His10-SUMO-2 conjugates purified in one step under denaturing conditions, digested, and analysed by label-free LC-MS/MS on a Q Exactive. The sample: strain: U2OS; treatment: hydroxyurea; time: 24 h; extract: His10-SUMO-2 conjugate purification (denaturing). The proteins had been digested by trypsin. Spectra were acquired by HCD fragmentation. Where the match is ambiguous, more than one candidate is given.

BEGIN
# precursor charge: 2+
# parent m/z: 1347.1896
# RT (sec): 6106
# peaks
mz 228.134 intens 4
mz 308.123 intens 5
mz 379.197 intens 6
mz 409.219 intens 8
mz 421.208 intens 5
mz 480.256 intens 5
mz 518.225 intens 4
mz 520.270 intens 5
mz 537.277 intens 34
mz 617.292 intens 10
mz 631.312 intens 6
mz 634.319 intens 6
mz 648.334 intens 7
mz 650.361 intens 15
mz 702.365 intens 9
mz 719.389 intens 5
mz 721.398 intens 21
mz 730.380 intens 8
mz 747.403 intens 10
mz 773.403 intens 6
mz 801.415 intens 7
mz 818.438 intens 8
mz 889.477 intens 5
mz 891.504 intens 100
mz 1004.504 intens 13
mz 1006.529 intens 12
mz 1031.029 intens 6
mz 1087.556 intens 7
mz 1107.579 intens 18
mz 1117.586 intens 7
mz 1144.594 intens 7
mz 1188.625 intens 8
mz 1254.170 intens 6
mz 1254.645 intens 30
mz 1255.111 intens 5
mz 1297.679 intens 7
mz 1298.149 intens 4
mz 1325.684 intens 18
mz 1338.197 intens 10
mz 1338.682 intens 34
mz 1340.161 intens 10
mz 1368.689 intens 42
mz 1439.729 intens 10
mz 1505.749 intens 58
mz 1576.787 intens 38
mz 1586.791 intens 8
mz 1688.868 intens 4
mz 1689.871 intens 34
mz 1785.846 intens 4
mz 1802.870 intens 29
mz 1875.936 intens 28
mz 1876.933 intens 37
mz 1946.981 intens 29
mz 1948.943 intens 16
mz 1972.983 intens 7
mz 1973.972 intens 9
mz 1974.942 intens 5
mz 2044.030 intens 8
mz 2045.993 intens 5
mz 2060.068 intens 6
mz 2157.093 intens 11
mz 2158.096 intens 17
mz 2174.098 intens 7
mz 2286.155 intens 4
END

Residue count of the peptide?
Peptide length = 26 residues.

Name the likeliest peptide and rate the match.
- VSGYLNLAADLAHNFTDGLAIGASFR: 99%

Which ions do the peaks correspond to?
internal LN 228.134, internal SGY 308.123, y3 409.219, internal SGYL 421.208, y4 480.256, y5 537.277, b6-NH3 617.292, b6 634.319, y6 650.361, y7 721.398, b7-NH3 730.380, b7 747.403, b8-NH3 801.415, b8 818.438, b9 889.477, y9 891.504, b10 1004.504, y10 1006.529, y21++ 1087.556, y11 1107.579, b11 1117.586, b12 1188.625, y12 1254.645, b13 1325.684, parent-NH3++ 1338.682, y13 1368.689, b14 1439.729, y14 1505.749, y15 1576.787, b15 1586.791, y16 1689.871, b17-NH3 1785.846, b17 1802.870, y18 1875.936, y18 13C 1876.933, y19 1946.981, b19 1972.983, b19 13C 1973.972, b20 2044.030, y20 2060.068, b21 2157.093, b21 13C 2158.096, y21 2174.098